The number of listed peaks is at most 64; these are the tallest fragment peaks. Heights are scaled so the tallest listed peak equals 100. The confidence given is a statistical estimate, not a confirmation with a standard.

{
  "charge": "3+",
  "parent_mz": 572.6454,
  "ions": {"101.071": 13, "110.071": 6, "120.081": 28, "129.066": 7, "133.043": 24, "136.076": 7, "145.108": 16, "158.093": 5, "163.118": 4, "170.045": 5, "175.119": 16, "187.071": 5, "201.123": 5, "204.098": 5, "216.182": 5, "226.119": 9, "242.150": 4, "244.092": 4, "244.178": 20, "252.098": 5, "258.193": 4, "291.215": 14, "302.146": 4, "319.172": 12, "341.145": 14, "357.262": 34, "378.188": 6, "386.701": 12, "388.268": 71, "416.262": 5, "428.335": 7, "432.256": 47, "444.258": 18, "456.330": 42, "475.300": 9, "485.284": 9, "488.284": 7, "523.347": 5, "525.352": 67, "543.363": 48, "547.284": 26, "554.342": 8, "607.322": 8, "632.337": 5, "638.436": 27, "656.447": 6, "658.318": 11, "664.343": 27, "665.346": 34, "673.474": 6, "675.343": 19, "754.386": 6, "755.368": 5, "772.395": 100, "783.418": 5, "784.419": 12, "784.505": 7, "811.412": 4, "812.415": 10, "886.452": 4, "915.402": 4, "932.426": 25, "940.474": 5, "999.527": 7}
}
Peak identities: 101.071 (imm(Q)); 133.043 (imm(C(cam))); 145.108 (tag ion); 158.093 (y1-NH3); 175.119 (y1); 201.123 (internal SL); 216.182 (a1); 226.119 (internal PQ); 242.150 (internal LQ); 244.092 (internal QD); 244.178 (b1); 302.146 (y3-NH3); 319.172 (y3); 341.145 (internal PQD); 357.262 (b2); 378.188 (y7-NH3++); 386.701 (y7++); 428.335 (a3); 432.256 (y4); 456.330 (b3); 525.352 (b4-H2O); 543.363 (b4); 547.284 (y5); 638.436 (b5-H2O); 656.447 (b5); 658.318 (y6-NH3); 675.343 (y6); 754.386 (y7-H2O); 755.368 (y7-NH3); 772.395 (y7); 784.505 (b6); 915.402 (y8-NH3); 932.426 (y8)
First choice: [iTRAQ4plex]-VIVSLQC[Carbamidomethyl]PQDLGSR - very strong
Modified residues: an iTRAQ 4-plex tag on the N-terminus and carbamidomethylation on C7
Error: -0.8 ppm
Matched intensity: 65%
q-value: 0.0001
Neutral mass: 1714.914 Da
Residues whose order the peaks leave open: G12-S13

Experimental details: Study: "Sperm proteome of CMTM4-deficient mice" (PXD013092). The sample analysed here came from Mus musculus. Sample conditions: material: sperm; itraq mix: Cmtm4 knockout and wild type. The proteins had been digested by trypsin. For these measurements the instrument was Q Exactive.